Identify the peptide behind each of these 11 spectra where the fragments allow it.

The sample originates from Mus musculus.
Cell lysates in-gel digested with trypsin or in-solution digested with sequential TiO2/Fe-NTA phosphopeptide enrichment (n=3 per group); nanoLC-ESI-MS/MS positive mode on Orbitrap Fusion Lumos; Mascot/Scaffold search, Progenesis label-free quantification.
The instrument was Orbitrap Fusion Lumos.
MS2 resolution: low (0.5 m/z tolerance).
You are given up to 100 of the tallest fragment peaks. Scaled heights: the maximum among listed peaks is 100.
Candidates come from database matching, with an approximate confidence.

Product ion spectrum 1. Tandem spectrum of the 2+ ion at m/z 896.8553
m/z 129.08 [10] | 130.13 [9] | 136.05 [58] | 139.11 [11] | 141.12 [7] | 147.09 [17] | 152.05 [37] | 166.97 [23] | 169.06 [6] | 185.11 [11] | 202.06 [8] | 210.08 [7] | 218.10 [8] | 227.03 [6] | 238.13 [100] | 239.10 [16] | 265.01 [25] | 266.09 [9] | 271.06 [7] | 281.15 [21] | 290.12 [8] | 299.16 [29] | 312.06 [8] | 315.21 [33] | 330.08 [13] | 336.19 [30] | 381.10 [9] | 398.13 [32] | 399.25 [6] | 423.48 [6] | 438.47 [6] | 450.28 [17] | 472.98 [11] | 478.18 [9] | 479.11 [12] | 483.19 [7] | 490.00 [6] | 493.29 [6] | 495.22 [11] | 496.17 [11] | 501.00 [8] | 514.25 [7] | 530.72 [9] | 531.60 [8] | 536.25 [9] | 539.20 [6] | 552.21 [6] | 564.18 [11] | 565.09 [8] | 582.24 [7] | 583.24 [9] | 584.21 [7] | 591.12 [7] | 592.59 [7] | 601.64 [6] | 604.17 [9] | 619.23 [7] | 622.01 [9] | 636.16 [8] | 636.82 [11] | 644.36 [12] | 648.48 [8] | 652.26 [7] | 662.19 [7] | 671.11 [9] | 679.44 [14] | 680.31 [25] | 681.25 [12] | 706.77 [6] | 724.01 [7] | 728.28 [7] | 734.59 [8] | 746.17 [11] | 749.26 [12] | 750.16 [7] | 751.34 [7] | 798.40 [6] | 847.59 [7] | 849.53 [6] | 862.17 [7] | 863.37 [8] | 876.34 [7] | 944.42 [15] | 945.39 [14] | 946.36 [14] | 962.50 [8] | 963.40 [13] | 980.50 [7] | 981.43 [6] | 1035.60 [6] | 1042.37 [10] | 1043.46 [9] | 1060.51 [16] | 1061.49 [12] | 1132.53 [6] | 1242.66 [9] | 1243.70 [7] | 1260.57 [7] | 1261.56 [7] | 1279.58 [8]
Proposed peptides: {"S[Phospho]PAPSNPTLS[Phospho]PST[Phospho]PAK picked at isotope +1": "95%"}
Ions assigned: 129.08 [y1-H2O], 147.09 [y1], 218.10 [y2], 238.13 [b3-H3PO4], 265.01 [b2], 315.21 [y3], 336.19 [b3], 398.13 [y4-H3PO4], 399.25 [y4-H3PO4 iso1], 478.18 [y4-H2O], 536.25 [b6-H3PO4], 582.24 [y6-H3PO4], 583.24 [y5], 636.82 [y11^2+], 680.31 [y6], 681.25 [y6 iso1], 749.26 [y7-H3PO4], 750.16 [y7-H3PO4 iso1], 963.40 [y9-H3PO4], 1060.51 [y10-H3PO4], 1261.56 [y12-H3PO4], 1279.58 [b12-NH3]

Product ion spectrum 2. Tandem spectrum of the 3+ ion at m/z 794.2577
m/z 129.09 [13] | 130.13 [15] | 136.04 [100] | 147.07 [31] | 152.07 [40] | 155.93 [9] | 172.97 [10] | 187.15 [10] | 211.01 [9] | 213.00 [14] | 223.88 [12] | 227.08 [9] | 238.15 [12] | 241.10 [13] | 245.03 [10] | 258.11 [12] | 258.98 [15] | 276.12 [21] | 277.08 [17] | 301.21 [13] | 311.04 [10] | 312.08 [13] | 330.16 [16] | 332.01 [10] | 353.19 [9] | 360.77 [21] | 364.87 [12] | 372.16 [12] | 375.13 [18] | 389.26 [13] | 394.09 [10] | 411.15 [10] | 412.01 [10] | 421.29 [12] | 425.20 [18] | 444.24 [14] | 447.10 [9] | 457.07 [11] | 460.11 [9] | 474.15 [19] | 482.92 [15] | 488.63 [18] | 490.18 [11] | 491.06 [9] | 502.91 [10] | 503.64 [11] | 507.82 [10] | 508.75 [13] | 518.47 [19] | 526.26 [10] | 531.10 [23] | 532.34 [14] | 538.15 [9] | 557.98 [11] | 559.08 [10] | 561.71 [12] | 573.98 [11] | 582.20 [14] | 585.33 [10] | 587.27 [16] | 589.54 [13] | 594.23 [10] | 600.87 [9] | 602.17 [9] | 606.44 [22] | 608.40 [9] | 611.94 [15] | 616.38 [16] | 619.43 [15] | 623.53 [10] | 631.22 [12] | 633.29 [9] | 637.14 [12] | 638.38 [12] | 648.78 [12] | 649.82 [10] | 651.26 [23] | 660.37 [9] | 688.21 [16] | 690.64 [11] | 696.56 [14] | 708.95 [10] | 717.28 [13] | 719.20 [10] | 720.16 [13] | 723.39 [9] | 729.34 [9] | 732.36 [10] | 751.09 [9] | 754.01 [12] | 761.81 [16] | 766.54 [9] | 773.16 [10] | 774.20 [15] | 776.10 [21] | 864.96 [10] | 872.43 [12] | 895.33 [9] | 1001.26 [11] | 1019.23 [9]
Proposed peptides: unidentified

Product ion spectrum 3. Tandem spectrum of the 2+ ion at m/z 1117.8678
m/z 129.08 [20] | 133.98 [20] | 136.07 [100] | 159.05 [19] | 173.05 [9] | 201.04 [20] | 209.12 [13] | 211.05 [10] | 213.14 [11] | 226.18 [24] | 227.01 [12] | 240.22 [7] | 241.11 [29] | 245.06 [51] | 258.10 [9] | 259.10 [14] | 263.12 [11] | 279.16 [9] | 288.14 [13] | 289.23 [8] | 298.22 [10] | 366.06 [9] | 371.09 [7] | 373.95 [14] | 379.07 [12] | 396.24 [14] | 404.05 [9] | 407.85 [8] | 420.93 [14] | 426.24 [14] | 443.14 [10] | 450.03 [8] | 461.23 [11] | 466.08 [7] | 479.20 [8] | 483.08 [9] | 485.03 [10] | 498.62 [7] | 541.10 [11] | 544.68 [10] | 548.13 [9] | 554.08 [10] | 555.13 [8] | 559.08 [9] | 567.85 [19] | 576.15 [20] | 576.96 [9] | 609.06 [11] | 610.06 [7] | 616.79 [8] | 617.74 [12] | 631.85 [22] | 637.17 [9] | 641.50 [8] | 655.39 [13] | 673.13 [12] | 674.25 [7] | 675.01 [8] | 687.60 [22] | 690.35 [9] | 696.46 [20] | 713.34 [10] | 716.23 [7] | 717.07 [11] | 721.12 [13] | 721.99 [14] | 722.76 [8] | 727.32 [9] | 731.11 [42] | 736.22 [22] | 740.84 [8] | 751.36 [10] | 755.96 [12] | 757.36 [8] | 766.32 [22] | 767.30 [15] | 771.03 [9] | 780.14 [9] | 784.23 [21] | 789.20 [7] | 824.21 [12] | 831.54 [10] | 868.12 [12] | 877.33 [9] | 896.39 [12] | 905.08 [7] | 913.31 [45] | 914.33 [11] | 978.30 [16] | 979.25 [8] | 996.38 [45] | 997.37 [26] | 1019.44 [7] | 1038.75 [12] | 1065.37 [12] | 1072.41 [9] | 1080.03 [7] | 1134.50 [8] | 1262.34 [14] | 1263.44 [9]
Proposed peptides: {"KPAQETEET[Phospho]S[Phospho]SQES[Phospho]AEED": "35%", "KPAQETEET[Phospho]SS[Phospho]QES[Phospho]AEED": "30%", "KPAQETEETS[Phospho]S[Phospho]QES[Phospho]AEED": "25%", "KPAQETEET[Phospho]S[Phospho]S[Phospho]QESAEED": "10%"}
The site of the modification is ambiguous.
Ions assigned for the first candidate: 133.98 [y1], 209.12 [b2-NH3], 226.18 [b2], 245.06 [y2-H2O], 263.12 [y2], 279.16 [b3-H2O], 498.62 [b9-H3PO4^2+], 554.08 [b5], 637.17 [b6-H2O], 655.39 [b6], 766.32 [b7-H2O], 784.23 [b7], 789.20 [y7-H3PO4], 896.39 [b8-NH3], 913.31 [b8], 914.33 [b8 iso1], 996.38 [b9-H3PO4], 997.37 [b9-H3PO4 iso1]

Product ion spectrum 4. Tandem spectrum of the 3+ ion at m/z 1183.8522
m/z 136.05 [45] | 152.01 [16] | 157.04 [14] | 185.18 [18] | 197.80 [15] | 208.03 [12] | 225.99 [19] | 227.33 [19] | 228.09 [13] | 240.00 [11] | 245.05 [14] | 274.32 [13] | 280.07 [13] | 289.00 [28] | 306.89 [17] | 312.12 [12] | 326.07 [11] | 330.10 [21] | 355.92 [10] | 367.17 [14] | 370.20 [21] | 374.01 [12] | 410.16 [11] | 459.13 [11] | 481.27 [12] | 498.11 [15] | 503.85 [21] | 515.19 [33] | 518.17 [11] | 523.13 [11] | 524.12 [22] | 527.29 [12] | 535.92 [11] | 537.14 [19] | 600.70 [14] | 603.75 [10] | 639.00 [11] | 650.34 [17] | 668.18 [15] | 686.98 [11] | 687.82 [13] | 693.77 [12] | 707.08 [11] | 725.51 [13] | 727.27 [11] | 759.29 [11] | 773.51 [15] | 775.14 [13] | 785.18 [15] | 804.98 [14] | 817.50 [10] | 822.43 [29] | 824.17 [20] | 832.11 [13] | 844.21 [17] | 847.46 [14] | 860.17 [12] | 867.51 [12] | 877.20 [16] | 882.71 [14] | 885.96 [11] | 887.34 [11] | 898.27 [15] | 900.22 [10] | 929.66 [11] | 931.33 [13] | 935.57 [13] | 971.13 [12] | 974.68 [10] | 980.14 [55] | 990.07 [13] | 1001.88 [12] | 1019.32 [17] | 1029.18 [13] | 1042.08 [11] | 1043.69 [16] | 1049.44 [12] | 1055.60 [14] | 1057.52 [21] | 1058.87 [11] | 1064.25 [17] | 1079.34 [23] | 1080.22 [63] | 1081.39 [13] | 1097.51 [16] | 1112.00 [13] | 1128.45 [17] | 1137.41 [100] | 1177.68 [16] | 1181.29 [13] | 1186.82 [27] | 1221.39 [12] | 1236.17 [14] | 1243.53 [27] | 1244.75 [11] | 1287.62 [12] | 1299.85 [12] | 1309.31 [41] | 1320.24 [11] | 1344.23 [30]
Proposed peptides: {"S[Phospho]PSSES[Phospho]EAENVDAQPQSTVRPEEIPPIPENR": "25%", "SPS[Phospho]SES[Phospho]EAENVDAQPQSTVRPEEIPPIPENR": "20%", "SPSS[Phospho]ES[Phospho]EAENVDAQPQSTVRPEEIPPIPENR": "15%", "S[Phospho]PSS[Phospho]ESEAENVDAQPQSTVRPEEIPPIPENR": "15%", "anything else": "25%"}
The site of the modification is ambiguous.
Ions assigned for the first candidate: 157.04 [y1-H2O], 289.00 [y2], 515.19 [y4], 725.51 [y6], 822.43 [y7], 867.51 [y15^2+], 935.57 [y8], 980.14 [y17^2+], 1064.25 [b9], 1137.41 [y20^2+], 1186.82 [y21^2+], 1243.53 [b22^2+ or y22^2+]

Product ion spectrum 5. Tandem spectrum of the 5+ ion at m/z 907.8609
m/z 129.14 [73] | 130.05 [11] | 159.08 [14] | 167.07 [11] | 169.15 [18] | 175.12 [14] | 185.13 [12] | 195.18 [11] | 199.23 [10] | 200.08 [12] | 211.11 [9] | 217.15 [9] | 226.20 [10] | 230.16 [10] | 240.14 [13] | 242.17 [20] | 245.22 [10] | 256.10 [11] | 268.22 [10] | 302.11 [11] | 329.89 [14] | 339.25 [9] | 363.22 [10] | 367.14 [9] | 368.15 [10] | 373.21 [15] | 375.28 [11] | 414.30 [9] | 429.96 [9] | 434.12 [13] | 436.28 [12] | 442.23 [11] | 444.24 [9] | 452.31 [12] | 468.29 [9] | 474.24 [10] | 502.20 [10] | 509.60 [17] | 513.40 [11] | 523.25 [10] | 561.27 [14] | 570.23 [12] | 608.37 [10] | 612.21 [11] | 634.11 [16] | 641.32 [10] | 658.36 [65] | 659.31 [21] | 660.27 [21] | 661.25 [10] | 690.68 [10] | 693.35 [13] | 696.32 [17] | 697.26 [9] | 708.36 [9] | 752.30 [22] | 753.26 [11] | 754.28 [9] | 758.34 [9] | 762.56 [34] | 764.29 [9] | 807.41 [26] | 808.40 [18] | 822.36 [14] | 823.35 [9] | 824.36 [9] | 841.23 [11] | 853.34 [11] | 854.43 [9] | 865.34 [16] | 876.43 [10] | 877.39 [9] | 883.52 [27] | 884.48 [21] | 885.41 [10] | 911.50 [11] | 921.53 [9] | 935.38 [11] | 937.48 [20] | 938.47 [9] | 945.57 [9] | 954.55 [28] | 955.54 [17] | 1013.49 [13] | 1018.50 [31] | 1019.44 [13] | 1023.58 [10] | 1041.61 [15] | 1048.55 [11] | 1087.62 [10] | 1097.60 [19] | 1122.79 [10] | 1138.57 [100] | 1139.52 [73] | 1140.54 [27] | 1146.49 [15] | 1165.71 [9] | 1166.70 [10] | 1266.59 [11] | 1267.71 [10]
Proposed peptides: {"LKPPGLSPFPAASSAQQNDTAS[Phospho]PPATTAAWDLKPSAPQPSVLSR": "45%", "LKPPGLSPFPAAS[Phospho]SAQQNDTASPPATTAAWDLKPSAPQPSVLSR": "15%", "LKPPGLS[Phospho]PFPAASSAQQNDTASPPATTAAWDLKPSAPQPSVLSR": "15%", "LKPPGLSPFPAASS[Phospho]AQQNDTASPPATTAAWDLKPSAPQPSVLSR": "15%"}
The site of the modification is ambiguous.
Ions assigned for the first candidate: 159.08 [immonium W], 175.12 [y1], 242.17 [b2], 339.25 [b3], 375.28 [y3], 436.28 [b4], 474.24 [y4], 561.27 [y5], 641.32 [y6-NH3], 658.36 [y6], 659.31 [y6 iso1], 693.35 [b7], 762.56 [a8], 883.52 [y8], 937.48 [b9 or y9-NH3], 954.55 [y9], 955.54 [y9 iso1], 1023.58 [y10-H2O], 1041.61 [y10], 1087.62 [b11-H2O], 1138.57 [y11], 1139.52 [y11 iso1]

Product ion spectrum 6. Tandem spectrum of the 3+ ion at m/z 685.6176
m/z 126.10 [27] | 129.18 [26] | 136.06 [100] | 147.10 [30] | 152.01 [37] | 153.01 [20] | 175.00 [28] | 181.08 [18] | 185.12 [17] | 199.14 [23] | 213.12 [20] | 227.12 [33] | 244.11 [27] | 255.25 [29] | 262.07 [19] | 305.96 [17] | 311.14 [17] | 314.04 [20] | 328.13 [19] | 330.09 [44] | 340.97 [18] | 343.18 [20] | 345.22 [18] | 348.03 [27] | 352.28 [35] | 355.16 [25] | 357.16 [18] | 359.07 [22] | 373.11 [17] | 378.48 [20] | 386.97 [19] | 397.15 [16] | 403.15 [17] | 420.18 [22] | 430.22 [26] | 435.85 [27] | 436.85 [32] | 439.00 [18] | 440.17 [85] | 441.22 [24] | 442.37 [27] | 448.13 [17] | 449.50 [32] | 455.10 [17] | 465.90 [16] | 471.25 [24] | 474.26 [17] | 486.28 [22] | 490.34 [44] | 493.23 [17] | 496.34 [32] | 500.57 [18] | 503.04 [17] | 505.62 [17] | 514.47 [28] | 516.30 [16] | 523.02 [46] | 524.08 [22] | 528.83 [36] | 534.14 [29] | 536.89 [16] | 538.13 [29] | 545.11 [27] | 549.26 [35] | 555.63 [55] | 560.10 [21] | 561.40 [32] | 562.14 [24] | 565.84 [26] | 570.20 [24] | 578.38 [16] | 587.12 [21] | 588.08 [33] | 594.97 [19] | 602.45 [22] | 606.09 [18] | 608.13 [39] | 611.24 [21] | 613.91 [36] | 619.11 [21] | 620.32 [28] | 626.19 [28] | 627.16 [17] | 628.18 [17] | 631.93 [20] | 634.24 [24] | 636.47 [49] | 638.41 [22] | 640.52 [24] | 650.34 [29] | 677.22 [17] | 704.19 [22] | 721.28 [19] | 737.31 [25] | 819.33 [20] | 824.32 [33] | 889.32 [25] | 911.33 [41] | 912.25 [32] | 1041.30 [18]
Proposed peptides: unknown

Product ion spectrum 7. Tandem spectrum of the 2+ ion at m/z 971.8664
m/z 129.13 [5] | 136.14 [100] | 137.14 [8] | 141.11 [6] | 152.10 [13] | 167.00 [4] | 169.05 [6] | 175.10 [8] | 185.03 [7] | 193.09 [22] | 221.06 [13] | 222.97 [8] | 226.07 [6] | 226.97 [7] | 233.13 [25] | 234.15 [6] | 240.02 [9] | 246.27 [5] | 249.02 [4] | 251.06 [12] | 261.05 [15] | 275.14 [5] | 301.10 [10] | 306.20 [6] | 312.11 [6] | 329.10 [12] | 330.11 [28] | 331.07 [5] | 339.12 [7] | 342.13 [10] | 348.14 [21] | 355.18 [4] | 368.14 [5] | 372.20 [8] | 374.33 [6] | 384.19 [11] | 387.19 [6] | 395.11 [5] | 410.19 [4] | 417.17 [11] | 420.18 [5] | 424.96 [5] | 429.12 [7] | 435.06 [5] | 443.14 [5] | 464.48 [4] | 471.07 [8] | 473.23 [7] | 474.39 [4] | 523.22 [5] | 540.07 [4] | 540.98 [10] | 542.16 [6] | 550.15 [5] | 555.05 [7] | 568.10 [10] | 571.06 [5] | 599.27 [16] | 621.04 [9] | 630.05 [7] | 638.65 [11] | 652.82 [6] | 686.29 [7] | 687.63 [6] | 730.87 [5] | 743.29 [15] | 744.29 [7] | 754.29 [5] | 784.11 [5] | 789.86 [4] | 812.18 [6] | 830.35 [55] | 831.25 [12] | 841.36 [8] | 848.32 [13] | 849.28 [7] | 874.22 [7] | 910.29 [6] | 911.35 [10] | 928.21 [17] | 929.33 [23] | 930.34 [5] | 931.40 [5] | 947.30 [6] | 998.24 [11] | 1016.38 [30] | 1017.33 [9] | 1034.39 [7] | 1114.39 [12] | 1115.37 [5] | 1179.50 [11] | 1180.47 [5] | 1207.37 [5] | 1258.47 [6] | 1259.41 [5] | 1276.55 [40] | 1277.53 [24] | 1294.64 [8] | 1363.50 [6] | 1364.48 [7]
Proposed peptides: {"GYYS[Phospho]PYSVSGSGSTAGS[Phospho]R": "35%", "GYYSPYS[Phospho]VSGSGSTAGS[Phospho]R": "25%", "GYYSPYSVSGS[Phospho]GSTAGS[Phospho]R": "15%", "GYYSPYSVSGSGS[Phospho]TAGS[Phospho]R": "15%"}
The site of the modification is ambiguous.
Ions assigned for the first candidate: 136.14 [immonium Y], 175.10 [y1], 193.09 [a2], 221.06 [b2], 301.10 [y3-H3PO4], 342.13 [y2], 372.20 [y4-H3PO4], 384.19 [b3], 473.23 [y5-H3PO4], 550.15 [b5-H3PO4], 599.27 [y13-H3PO4^2+], 630.05 [b5-H2O], 841.36 [y9-H2O], 848.32 [y10-H3PO4], 849.28 [y10-H3PO4 iso1], 929.33 [y10-NH3], 930.34 [y10-NH3 iso1], 1034.39 [y12-H3PO4], 1114.39 [y12-H2O], 1294.64 [y14-H3PO4]

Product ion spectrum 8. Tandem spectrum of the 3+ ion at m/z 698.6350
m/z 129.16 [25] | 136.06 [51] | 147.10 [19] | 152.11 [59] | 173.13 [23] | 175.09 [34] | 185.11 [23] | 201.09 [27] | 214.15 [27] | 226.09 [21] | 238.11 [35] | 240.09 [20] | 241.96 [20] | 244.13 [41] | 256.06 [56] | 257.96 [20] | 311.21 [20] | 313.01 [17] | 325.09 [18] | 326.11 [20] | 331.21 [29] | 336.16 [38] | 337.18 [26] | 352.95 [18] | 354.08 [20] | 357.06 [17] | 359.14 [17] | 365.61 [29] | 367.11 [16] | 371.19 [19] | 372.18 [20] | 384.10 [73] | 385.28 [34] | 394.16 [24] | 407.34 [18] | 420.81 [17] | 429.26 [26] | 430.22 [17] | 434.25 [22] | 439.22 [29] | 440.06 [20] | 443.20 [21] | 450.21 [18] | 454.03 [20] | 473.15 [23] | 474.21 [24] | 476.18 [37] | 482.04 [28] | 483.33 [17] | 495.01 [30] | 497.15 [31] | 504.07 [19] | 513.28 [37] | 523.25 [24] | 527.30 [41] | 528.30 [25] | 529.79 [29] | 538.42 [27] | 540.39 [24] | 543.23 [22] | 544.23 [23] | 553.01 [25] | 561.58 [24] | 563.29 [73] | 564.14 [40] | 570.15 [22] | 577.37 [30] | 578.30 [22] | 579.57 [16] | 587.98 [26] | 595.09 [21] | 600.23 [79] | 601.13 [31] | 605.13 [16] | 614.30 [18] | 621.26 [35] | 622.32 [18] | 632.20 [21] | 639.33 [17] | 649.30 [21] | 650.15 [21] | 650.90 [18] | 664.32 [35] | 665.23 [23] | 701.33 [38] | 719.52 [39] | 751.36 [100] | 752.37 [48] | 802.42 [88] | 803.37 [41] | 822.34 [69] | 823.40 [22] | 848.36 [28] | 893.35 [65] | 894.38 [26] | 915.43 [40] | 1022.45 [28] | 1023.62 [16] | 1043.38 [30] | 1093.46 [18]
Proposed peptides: {"GTS[Phospho]RPGT[Phospho]PSAEAASTSSTLR": "35%", "GT[Phospho]SRPGT[Phospho]PSAEAASTSSTLR": "30%", "GTS[Phospho]RPGTPS[Phospho]AEAASTSSTLR": "15%", "GT[Phospho]SRPGTPS[Phospho]AEAASTSSTLR": "10%"}
The site of the modification is ambiguous.
Ions assigned for the first candidate: 175.09 [y1], 326.11 [b3], 371.19 [y3-H2O], 372.18 [y3-NH3], 384.10 [b4-H3PO4], 476.18 [y4], 563.29 [y5], 639.33 [y13^2+], 664.32 [y6], 751.36 [y7], 752.37 [y7 iso1], 822.34 [y8], 823.40 [y8 iso1], 893.35 [y9], 894.38 [y9 iso1], 1022.45 [y10], 1023.62 [y10 iso1], 1093.46 [y11]

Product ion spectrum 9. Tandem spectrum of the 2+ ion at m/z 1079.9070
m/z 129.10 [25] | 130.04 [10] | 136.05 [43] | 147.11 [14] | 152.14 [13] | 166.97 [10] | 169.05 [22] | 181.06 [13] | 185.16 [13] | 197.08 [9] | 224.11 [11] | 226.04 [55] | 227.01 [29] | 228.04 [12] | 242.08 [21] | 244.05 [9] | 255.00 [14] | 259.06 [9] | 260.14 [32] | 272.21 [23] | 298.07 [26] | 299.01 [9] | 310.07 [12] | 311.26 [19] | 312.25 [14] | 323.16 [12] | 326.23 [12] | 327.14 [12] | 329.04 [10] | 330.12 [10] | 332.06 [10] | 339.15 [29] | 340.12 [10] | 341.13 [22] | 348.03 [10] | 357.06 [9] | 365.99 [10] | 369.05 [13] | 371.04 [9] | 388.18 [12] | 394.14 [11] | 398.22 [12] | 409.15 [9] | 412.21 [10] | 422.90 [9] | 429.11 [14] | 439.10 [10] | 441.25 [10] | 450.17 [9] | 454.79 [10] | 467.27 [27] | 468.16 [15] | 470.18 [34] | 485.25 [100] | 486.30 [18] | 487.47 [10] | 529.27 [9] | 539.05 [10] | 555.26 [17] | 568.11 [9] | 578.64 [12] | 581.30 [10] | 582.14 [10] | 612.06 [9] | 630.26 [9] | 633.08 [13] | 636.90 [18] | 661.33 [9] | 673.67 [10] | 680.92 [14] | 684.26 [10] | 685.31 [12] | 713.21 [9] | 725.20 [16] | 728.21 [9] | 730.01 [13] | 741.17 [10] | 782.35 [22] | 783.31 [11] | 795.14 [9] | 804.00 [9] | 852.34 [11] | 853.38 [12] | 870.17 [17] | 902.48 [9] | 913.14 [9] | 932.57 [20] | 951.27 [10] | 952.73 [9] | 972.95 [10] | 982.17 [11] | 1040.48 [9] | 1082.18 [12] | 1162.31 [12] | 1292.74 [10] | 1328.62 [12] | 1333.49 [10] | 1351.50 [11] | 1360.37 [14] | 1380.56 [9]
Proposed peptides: no confident match

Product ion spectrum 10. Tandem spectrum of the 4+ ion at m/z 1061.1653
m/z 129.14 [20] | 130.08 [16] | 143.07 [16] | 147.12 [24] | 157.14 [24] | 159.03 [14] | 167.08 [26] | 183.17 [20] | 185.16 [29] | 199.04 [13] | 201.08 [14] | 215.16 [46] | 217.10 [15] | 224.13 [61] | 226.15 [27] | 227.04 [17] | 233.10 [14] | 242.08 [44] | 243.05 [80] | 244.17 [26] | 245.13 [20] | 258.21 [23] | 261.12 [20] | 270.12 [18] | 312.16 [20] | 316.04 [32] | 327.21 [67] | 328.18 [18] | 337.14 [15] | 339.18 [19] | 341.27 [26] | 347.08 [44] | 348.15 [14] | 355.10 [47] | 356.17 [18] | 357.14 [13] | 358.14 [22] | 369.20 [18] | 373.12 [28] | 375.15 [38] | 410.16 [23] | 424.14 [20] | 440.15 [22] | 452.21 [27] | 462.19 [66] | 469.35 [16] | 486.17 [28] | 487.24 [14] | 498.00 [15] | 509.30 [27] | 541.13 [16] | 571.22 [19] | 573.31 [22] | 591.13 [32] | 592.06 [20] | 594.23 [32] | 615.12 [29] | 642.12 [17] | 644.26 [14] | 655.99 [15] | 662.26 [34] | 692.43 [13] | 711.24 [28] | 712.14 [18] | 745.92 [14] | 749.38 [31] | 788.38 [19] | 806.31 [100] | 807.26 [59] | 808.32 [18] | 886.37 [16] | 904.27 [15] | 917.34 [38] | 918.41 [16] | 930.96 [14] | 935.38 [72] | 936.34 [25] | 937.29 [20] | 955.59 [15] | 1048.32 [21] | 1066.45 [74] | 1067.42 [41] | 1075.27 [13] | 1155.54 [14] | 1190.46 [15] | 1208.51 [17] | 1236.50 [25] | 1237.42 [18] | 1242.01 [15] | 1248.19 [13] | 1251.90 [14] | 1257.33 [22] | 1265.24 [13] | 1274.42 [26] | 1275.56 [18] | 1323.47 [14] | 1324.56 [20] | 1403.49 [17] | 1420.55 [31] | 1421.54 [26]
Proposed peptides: {"LEDQMQEDREEGS[Phospho]FTEGLS[Phospho]EAS[Phospho]LPSGLMEGSAEDAEK": "30%", "LEDQMQEDREEGS[Phospho]FT[Phospho]EGLSEAS[Phospho]LPSGLMEGSAEDAEK": "20%", "LEDQMQEDREEGSFT[Phospho]EGLS[Phospho]EAS[Phospho]LPSGLMEGSAEDAEK": "15%", "LEDQMQEDREEGS[Phospho]FT[Phospho]EGLS[Phospho]EASLPSGLMEGSAEDAEK": "15%", "anything else": "20%"}
The site of the modification is ambiguous.
Ions assigned for the first candidate: 147.12 [y1], 215.16 [a2], 243.05 [b2], 347.08 [y3], 358.14 [b3], 375.15 [y7^2+], 462.19 [y4], 486.17 [b4], 573.31 [b9^2+ or y5-H2O], 591.13 [y5], 644.26 [y6-H2O], 662.26 [y6], 749.38 [y7], 806.31 [y8], 807.26 [y8 iso1], 886.37 [y17^2+], 917.34 [y9-H2O], 918.41 [y9-H2O iso1], 935.38 [y9], 936.34 [y9 iso1], 1066.45 [y10], 1067.42 [y10 iso1], 1236.50 [y12], 1237.42 [y12 iso1], 1274.42 [b10], 1275.56 [b10 iso1], 1323.47 [y13], 1403.49 [b11], 1420.55 [y14], 1421.54 [y14 iso1]

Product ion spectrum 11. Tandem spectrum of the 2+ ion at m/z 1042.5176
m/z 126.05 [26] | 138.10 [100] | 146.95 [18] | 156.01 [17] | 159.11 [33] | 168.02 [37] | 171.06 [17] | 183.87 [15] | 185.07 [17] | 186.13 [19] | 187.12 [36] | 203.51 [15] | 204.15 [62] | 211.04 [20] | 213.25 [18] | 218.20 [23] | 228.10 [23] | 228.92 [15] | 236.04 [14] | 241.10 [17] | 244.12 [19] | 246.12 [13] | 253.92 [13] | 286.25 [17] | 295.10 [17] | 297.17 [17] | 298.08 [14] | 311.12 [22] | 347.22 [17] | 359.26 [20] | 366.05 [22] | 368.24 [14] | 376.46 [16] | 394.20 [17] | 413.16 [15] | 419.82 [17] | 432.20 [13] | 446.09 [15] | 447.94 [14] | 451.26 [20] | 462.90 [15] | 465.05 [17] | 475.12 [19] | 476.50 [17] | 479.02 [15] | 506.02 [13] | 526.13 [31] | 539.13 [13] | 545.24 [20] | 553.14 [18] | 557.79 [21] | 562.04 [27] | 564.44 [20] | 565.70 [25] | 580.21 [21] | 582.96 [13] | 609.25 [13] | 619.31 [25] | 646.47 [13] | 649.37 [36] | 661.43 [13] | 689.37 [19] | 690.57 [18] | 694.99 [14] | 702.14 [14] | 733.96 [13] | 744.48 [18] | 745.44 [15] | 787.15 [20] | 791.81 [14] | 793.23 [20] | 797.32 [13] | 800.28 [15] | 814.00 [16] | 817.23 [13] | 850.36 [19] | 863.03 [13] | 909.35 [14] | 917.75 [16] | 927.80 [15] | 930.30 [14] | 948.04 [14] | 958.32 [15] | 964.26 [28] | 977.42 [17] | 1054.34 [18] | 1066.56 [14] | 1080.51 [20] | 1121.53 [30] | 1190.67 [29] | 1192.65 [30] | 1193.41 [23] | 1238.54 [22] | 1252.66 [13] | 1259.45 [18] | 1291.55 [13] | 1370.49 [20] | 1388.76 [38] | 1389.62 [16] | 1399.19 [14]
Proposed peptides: {"SVVQTT[Phospho]PVAGSQSLSSGTVAK": "50%", "SVVQT[Phospho]TPVAGSQSLSSGTVAK": "40%", "S[Phospho]VVQTTPVAGSQSLSSGTVAK": "10%"}
The site of the modification is ambiguous.
Ions assigned for the first candidate: 159.11 [a2], 187.12 [b2], 218.20 [y2], 286.25 [b3], 646.47 [y14^2+], 649.37 [y7], 694.99 [y15^2+], 744.48 [y8-H2O], 793.23 [b7], 977.42 [y10], 1121.53 [y12], 1192.65 [y13], 1388.76 [y15], 1389.62 [y15 iso1]